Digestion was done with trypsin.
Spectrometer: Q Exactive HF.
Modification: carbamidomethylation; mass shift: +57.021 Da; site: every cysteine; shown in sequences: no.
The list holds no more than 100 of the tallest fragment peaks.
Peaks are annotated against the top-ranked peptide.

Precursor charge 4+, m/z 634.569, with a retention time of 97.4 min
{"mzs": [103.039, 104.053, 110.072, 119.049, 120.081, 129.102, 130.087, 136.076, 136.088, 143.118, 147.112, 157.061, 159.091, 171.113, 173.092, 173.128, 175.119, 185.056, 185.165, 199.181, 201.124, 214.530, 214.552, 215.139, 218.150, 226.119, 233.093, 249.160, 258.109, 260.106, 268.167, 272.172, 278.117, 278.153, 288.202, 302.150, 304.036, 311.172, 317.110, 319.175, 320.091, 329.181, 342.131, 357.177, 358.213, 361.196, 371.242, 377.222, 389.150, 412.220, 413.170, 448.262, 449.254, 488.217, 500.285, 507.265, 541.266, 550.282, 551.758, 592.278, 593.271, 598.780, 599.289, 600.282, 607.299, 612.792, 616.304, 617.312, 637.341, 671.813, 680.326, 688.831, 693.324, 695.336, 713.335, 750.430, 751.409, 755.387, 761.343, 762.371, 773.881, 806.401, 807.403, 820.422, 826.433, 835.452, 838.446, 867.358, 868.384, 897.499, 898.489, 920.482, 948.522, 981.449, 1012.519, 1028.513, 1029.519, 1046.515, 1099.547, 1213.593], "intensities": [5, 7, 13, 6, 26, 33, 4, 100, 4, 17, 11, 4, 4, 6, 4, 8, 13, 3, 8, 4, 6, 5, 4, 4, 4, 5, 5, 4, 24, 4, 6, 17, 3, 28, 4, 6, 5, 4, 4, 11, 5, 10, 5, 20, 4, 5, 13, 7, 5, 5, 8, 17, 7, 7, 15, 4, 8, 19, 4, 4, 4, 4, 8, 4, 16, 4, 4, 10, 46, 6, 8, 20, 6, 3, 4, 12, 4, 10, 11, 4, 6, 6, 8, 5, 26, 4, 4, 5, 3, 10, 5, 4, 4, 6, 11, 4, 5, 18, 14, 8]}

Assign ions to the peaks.
110.07 = imm(H) | 120.08 = imm(F) | 136.08 = imm(Y) | 143.12 = internal GI-CO | 171.11 = internal GI | 173.09 = b2 | 175.12 = y1 | 215.14 = internal TI | 268.17 = b3-H2O | 272.17 = y2 | 317.11 = internal NSD | 319.18 = y5^2 | 342.13 = internal PED | 371.24 = y3 | 413.17 = internal PEDA | 449.25 = y7^2 | 500.29 = y4 | 541.27 = y9-H2O^2 | 550.28 = y9^2 | 598.78 = y10-NH3^2 | 607.30 = y10^2 | 637.34 = y5 | 680.33 = y11-NH3^2 | 688.83 = y11^2 | 750.43 = y6 | 755.39 = b7 | 762.37 = b14^2 | 773.88 = y13^2 | 826.43 = b8 | 897.50 = y7 | 1012.52 = y8 | 1028.51 = b10-H2O | 1029.52 = b10-H2O 13C | 1046.52 = b10 | 1099.55 = y9 | 1213.59 = y10

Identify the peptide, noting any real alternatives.
ATIKPEDAYGIYNSDFIHEVPR
Estimated confidence: 0.99

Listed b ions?
b2, b7, b8, b10 and b14.